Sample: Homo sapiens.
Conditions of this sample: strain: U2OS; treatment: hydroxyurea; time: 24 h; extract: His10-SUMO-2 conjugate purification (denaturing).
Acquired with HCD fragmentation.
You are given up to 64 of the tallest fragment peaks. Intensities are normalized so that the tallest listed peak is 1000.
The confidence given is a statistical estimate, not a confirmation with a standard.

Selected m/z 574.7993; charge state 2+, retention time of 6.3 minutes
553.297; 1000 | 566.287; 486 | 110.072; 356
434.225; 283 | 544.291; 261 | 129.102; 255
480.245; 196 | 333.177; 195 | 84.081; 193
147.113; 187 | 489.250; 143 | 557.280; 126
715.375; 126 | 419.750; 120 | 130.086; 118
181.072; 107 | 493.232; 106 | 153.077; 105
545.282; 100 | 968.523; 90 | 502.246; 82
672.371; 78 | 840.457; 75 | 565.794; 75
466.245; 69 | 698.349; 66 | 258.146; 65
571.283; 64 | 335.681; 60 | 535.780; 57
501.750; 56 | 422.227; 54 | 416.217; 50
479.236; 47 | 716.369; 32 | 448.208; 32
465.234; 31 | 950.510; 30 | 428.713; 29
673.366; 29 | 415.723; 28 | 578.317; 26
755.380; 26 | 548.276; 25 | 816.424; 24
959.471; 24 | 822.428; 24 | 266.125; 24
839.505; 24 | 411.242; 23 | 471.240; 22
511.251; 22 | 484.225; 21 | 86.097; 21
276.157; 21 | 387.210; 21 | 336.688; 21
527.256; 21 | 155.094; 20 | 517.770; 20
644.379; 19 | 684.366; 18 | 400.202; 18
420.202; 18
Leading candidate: (carb)-HQRIHTGEK
P(correct): 0.70
Other candidates: (carb)-HQRLHTGEK (0.30)
Observed mass: 1147.584 Da
Peak annotations, taking the likeliest candidate: 147.113 [y1], 276.157 [y2], 333.177 [y3], 434.225 [y4], 571.283 [y5], 684.366 [y6], 968.523 [y8], 181.072 [b1], 465.234 [b3], 578.317 [b4], 715.375 [b5], 816.424 [b6], 501.750 [b8++], 129.102 [y1-H2O], 130.086 [y1-NH3], 258.146 [y2-H2O], 416.217 [y4-H2O], 950.510 [y8-H2O], 448.208 [b3-NH3], 698.349 [b5-NH3], 400.202 [b6-NH3++], 428.713 [b7-NH3++], 493.232 [b8-NH3++], 153.077 [a1], 565.794 [precursor-H2O++], 566.287 [precursor-NH3++], 84.081 [imm K-NH3], 86.097 [imm L/I], 110.072 [imm H]